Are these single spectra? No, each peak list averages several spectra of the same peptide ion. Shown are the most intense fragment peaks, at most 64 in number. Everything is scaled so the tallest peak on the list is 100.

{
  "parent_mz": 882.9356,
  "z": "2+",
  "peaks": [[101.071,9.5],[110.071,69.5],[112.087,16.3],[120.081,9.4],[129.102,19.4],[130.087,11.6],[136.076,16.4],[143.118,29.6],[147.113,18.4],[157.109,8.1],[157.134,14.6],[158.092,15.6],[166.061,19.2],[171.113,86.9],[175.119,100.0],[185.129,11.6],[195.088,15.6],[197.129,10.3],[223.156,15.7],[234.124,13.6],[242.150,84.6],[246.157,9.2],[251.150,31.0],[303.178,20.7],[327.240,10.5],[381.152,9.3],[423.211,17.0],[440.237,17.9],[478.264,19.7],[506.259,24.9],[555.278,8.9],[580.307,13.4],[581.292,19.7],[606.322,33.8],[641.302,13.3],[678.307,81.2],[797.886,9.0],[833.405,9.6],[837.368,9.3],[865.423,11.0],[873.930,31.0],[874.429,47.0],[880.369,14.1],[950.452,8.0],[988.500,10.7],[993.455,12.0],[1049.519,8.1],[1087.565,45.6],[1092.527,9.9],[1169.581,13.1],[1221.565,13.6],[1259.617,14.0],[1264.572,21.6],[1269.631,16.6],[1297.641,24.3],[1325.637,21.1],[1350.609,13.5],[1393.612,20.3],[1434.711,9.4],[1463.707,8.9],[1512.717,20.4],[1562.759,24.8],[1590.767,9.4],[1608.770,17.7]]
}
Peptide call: VAALEGDVLGSYQHGAR with a sodium ion in place of a proton (+21.982 Da) (unlocalised) - 99%
Protein: Elongation factor Ts (tsf, P0A6P1)
Protein positions: 135-151
Interpreted peaks:
175.119	y1 +R
246.157	y2 +A
303.178	y3 +G
440.237	y4 +H
988.500	y9
1087.565	y10 +V
1259.617	y12 +GD
797.886	y15^2+ +ALE(+21.98)
833.405	y16^2+ +A
171.113	b2 +VA
242.150	b3 +A
506.259	b5 +LE(+21.98)
678.307	b7 +GD
1325.637	b13
1590.767	b16 +HGA
157.109	y1-H2O
158.092	y1-NH3
423.211	y4-NH3
1393.612	y13-NH3
143.118	a2
478.264	a5
1297.641	a13
1562.759	a16
873.930	precursor-H2O^2+
874.429	precursor-NH3^2+
157.134	AL-CO internal
185.129	AL internal
195.088	HG internal
101.071	imm(Q)
110.071	imm(H)
112.087	imm(R-NH3)
136.076	imm(Y)

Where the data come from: This one is from Escherichia coli. Precursor fragmentation: HCD.